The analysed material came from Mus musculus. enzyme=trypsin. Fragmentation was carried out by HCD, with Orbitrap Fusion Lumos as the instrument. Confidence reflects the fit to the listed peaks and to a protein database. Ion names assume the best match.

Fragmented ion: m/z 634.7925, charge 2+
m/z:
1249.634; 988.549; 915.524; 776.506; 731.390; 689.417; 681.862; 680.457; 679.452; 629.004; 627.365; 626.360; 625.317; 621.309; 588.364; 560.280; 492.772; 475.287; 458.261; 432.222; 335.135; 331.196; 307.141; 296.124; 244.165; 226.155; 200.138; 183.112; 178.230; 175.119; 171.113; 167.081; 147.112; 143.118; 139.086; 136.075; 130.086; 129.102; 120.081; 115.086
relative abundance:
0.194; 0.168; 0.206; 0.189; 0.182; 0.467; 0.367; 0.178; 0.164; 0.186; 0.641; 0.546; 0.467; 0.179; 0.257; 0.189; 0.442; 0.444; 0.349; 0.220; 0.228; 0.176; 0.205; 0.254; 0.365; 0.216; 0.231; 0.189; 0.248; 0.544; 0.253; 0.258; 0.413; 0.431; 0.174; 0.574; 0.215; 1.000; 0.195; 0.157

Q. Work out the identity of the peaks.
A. 129.102 y1-H2O, 130.086 y1-NH3, 147.112 y1, 458.261 y8++, 475.287 y4, 492.772 y9-H3PO4++, 588.364 y5, 689.417 y6, 915.524 y8

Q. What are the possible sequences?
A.
1. EGS(+79.97)PETLTNLK | 99%